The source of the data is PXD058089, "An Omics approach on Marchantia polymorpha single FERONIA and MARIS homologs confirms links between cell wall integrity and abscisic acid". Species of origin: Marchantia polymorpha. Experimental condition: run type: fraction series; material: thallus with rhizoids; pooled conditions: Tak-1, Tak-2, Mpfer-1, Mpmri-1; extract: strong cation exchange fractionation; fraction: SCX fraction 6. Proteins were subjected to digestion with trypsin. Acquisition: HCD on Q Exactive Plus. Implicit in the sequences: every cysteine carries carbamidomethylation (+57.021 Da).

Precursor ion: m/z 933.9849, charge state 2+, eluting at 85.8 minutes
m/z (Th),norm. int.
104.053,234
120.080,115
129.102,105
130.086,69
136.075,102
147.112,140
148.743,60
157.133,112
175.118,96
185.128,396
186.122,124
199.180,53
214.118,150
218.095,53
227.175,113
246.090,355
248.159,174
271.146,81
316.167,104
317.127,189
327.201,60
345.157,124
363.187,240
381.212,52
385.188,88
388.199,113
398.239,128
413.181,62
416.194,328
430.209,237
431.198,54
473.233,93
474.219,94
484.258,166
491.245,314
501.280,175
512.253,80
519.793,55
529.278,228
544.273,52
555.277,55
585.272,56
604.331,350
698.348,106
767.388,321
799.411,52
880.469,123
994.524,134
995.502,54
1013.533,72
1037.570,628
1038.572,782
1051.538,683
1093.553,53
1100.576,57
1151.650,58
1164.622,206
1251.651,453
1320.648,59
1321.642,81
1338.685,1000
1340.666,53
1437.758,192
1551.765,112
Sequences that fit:
#1 IAMNVSSLGNLYLQDTK	99%
PTMs: none
Formula: C81H135N21O27S
Explained intensity: 71%
Cleavages seen: 15 of 16
Measured neutral mass: 1865.955 Da
Stretches of unproven order: I1-A2
Peak annotations: [(147.112, "y1"), (248.159, "y2"), (363.187, "y3"), (491.245, "y4"), (604.331, "y5"), (767.388, "y6"), (880.469, "y7"), (994.524, "y8"), (1051.538, "y9"), (1164.622, "y10"), (1251.651, "y11"), (1338.685, "y12"), (1437.758, "y13"), (185.128, "b2"), (316.167, "b3"), (430.209, "b4"), (529.278, "b5"), (1100.576, "b11"), (129.102, "y1-H2O"), (130.086, "y1-NH3"), (473.233, "y4-H2O"), (474.219, "y4-NH3"), (1321.642, "y12-NH3"), (413.181, "b4-NH3"), (512.253, "b5-NH3"), (157.133, "a2"), (501.280, "a5"), (186.122, "int NV-CO"), (214.118, "int NV"), (218.095, "int MN-CO"), (246.090, "int MN"), (317.127, "int AMN"), (345.157, "int MNV"), (398.239, "int LGNL"), (416.194, "int AMNV"), (104.053, "Imm-M"), (136.075, "Imm-Y")]